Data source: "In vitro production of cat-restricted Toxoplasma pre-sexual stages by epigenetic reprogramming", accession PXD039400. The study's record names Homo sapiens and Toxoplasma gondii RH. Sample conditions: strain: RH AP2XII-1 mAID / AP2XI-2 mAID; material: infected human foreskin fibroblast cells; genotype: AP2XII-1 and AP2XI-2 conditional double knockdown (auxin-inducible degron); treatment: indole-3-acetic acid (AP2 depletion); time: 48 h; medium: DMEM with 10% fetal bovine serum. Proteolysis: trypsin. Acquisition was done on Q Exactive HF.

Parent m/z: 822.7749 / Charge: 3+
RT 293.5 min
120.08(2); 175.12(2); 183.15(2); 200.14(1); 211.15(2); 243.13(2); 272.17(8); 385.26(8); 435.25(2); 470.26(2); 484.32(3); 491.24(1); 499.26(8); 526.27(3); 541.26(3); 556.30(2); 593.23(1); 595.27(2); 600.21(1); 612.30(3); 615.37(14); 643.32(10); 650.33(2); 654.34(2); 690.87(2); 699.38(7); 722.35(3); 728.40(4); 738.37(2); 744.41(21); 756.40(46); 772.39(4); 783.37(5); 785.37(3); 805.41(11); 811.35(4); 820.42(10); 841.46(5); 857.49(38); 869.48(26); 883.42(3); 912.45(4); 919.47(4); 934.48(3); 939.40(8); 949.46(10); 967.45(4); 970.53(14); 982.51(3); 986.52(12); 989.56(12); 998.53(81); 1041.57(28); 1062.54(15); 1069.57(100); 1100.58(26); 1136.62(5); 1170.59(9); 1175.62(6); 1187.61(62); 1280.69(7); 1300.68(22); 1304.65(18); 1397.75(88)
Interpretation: RLNDGSLLEAPLSNELEMVIPR
Chance of being right: 99%
PTMs: none
Chemical formula: C106H180N30O35S
Theoretical neutral mass: 2465.2948 Da
Precursor mass error: +3.3 ppm
Bonds covered: 16 of 21
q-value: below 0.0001
Protein's organism: Toxoplasma gondii
Observed mass: 2465.303 Da
Stretches of unproven order: R1-D4, G5-S6, N14-E15
Peaks accounted for:
- 175.12: y1
- 272.17: y2
- 385.26: y3
- 484.32: y4
- 615.37: y5
- 744.41: y6
- 857.49: y7
- 1100.58: y9
- 1187.61: y10
- 1300.68: y11
- 1397.75: y12
- 699.38: y12++
- 499.26: b4
- 643.32: b6
- 756.40: b7
- 869.48: b8
- 435.25: b8++
- 998.53: b9
- 1069.57: b10
- 1170.59: y10-NH3
- 690.87: y12-NH3++
- 728.40: a7
- 970.53: a9
- 1041.57: a10
- 183.15: internal PL-CO
- 211.15: internal PL
- 243.13: internal LE
- 541.26: internal PLSNE
- 654.34: internal PLSNEL